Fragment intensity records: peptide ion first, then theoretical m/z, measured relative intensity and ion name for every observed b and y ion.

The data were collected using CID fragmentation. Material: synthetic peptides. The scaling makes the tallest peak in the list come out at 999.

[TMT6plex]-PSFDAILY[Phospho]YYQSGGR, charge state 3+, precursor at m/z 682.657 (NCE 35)
<peaks>
232.140[10] y2
252.630[20] y5(2+)
289.162[80] y3
327.223[30] b1
334.162[20] y6(2+)
376.194[809] y4
414.255[40] b2
415.693[50] y7(2+)
504.252[220] y5
537.208[140] y8(2+)
561.323[70] b3
593.750[589] y9(2+)
650.292[390] y10(2+)
667.316[999] y6
676.350[80] b4
743.324[70] y12(2+)
747.387[230] b5
830.379[190] y7
860.472[420] b6
973.556[150] b7
1073.409[210] y8
1186.493[40] y9
1216.585[150] b8
1379.649[40] b9
</peaks>

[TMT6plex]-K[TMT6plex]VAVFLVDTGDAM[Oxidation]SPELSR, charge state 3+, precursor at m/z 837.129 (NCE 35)
<peaks>
262.151[24] y2
294.218[24] b1(2+)
343.752[47] b2(2+)
375.235[35] y3
379.270[165] b3(2+)
428.805[247] b4(2+)
502.339[658] b5(2+)
504.278[12] y4
558.881[999] b6(2+)
587.428[24] b1
590.269[47] y11(2+)
601.330[200] y5
608.415[529] b7(2+)
665.929[740] b8(2+)
686.497[24] b2
688.362[259] y6
697.317[12] y13(2+)
716.452[294] b9(2+)
744.963[129] b10(2+)
753.859[24] y14(2+)
757.534[47] b3
802.477[376] b11(2+)
837.995[24] b12(2+)
856.602[71] b4
906.435[235] y8
911.513[282] b13(2+)
912.446[35] y17(2+)
955.029[223] b14(2+)
1003.670[82] b5
1021.462[141] y9
1068.077[94] b16(2+)
1078.483[282] y10
1116.755[129] b6
1124.619[118] b17(2+)
1168.135[35] b18(2+)
1179.531[223] y11
1215.823[71] b7
1294.558[270] y12
1330.850[82] b8
1393.626[118] y13
1431.898[12] b9
1506.710[35] y14
1653.779[35] y15
</peaks>

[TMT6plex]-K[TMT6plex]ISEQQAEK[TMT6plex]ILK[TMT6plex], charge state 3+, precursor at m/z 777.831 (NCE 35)
<peaks>
376.276[110] y1
458.797[20] b4(2+)
480.355[110] y4(2+)
489.360[120] y2
522.826[20] b5(2+)
544.876[50] y5(2+)
580.394[40] y6(2+)
586.856[60] b6(2+)
587.428[120] b1
602.444[90] y3
622.374[40] b7(2+)
644.424[60] y7(2+)
686.895[60] b8(2+)
700.512[110] b2
708.453[120] y8(2+)
787.544[20] b3
816.490[70] y10(2+)
865.524[240] b9(2+)
873.032[80] y11(2+)
916.587[80] b4
922.066[230] b10(2+)
959.702[40] y4
978.608[220] b11(2+)
1044.645[30] b5
1088.744[999] y5
1159.781[30] y6
1172.704[30] b6
1243.741[20] b7
1372.784[60] b8
</peaks>

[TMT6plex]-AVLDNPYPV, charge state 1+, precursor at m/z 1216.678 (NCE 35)
<peaks>
400.276[80] b2
513.360[100] b3
628.387[879] b4
742.430[639] b5
839.482[220] b6
916.477[20] y8
1002.546[999] b7
1099.599[70] b8
</peaks>

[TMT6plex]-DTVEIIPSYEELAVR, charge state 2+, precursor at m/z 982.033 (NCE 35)
<peaks>
345.224[80] y3
446.245[100] b2
458.309[70] y4
545.313[130] b3
587.351[70] y5
588.817[30] y10(2+)
674.356[569] b4
716.394[20] y6
759.414[70] y13(2+)
787.440[589] b5
879.457[20] y7
900.524[689] b6
966.489[30] y8
1063.542[999] y9
1084.609[10] b8
1176.626[380] y10
1289.710[260] y11
1376.715[30] b10
1418.753[210] y12
1505.757[40] b11
1517.821[80] y13
1618.841[120] b12
1689.878[20] b13
1788.947[30] b14
</peaks>

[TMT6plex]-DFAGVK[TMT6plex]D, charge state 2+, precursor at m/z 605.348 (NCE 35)
<peaks>
345.197[380] b1
491.303[220] y2
492.266[240] b2
538.829[999] b6(2+)
563.303[250] b3
590.371[140] y3
620.324[100] b4
647.393[310] y4
718.430[290] y5
719.393[270] b5
865.498[430] y6
</peaks>

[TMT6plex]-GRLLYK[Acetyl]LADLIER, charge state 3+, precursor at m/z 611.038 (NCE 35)
<peaks>
175.119[10] y1
222.150[10] b2(2+)
287.192[10] b1
304.162[10] y2
417.246[30] y3
501.819[70] b6(2+)
530.330[300] y4
558.361[50] b7(2+)
593.879[70] b8(2+)
645.357[50] y5
651.393[999] b9(2+)
707.935[270] b10(2+)
716.394[100] y6
764.477[120] b11(2+)
829.478[250] y7
832.524[80] b5
999.583[20] y8
1002.630[10] b6
</peaks>

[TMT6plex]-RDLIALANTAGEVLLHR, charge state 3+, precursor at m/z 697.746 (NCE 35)
<peaks>
251.153[82] b2(2+)
307.695[14] b3(2+)
312.178[96] y2
319.211[27] y5(2+)
364.237[68] b4(2+)
383.732[27] y6(2+)
386.271[68] b1
399.755[205] b5(2+)
412.243[82] y7(2+)
425.262[233] y3
447.761[96] y8(2+)
456.297[315] b6(2+)
491.816[410] b7(2+)
498.285[123] y9(2+)
501.298[110] b2
538.346[342] y4
548.837[671] b8(2+)
555.307[164] y10(2+)
590.825[410] y11(2+)
599.361[465] b9(2+)
614.382[123] b3
634.880[835] b10(2+)
637.414[397] y5
647.367[178] y12(2+)
663.391[547] b11(2+)
682.886[999] y13(2+)
727.466[301] b4
739.428[41] y14(2+)
766.457[205] y6
777.446[260] b13(2+)
795.970[123] y15(2+)
798.503[178] b5
823.478[835] y7
833.988[438] b14(2+)
853.483[219] y16(2+)
890.530[383] b15(2+)
894.516[520] y8
911.588[150] b6
959.060[315] b16(2+)
982.625[205] b7
995.563[178] y9
1096.668[96] b8
1109.606[150] y10
1180.643[96] y11
1197.715[14] b9
</peaks>

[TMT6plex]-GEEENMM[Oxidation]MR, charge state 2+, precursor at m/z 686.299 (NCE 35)
<peaks>
287.192[147] b1
306.159[176] y2
414.164[59] y6(2+)
416.234[588] b2
453.195[147] y3
478.685[118] y7(2+)
543.207[264] y8(2+)
545.277[823] b3
584.235[206] y4
674.319[999] b4
698.278[441] y5
788.362[617] b5
827.321[323] y6
919.403[646] b6
956.363[441] y7
1066.438[353] b7
1085.406[118] y8
1197.479[470] b8
</peaks>

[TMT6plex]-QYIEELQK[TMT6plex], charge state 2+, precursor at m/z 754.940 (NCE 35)
<peaks>
358.229[509] b1
376.276[450] y1
438.255[30] y5(2+)
494.797[60] y6(2+)
504.334[430] y2
521.292[719] b2
576.329[20] y7(2+)
617.418[669] y3
634.376[549] b3
763.419[310] b4
875.504[809] y5
892.461[779] b5
988.588[599] y6
1005.545[470] b6
1133.604[330] b7
1151.651[999] y7
</peaks>

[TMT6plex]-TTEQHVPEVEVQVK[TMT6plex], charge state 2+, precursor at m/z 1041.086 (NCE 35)
<peaks>
376.276[70] y1
432.266[10] b2
475.344[50] y2
561.308[90] b3
603.403[60] y3
689.367[110] b4
690.354[40] b10(2+)
702.471[70] y4
739.888[10] b11(2+)
760.935[10] y11(2+)
803.917[30] b12(2+)
825.457[20] y12(2+)
826.426[460] b5
831.514[60] y5
853.452[10] b13(2+)
875.980[10] y13(2+)
925.494[669] b6
930.582[60] y6
1022.547[30] b7
1059.625[10] y7
1151.589[40] b8
1156.677[999] y8
1250.658[30] b9
1255.746[120] y9
1379.700[40] b10
1392.805[70] y10
1478.769[20] b11
1520.863[20] y11
1606.827[20] b12
1705.896[40] b13
</peaks>

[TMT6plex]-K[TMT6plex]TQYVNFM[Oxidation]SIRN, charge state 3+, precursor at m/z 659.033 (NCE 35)
<peaks>
408.771[250] b3(2+)
490.302[500] b4(2+)
539.837[749] b5(2+)
596.858[999] b6(2+)
670.392[250] b7(2+)
</peaks>